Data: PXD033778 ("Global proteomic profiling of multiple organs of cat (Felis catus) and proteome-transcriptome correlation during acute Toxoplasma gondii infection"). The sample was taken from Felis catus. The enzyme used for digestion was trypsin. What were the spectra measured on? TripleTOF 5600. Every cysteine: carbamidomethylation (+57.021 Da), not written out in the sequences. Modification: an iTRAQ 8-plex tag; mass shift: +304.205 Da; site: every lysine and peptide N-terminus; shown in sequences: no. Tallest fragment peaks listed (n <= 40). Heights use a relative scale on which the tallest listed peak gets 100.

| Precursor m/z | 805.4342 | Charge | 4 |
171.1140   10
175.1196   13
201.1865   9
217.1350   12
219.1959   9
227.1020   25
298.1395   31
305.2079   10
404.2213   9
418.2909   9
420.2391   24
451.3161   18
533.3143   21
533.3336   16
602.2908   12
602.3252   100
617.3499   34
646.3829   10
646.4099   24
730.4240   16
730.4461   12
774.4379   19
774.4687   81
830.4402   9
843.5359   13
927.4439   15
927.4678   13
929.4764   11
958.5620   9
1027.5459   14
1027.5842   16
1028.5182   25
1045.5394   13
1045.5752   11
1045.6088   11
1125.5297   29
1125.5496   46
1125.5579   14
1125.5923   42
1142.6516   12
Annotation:
  175.12 y1
  298.14 int(PEA)
  420.24 b1
  602.33 y6
  646.41 b3
  774.47 b4
  830.44 y8
  1142.65 b8
Putative IDs: {"DLLQPEAAVALLEAQAGTGHVIDPATSAR": "90%"}
Molecular formula: C133[13C]7H232N39[15N]O46
Mass error: -5.4 ppm
Share of listed intensity explained: 36%
Bond coverage: 7 of 28
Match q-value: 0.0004
Taxon: Felis catus
Observed mass: 3217.708 Da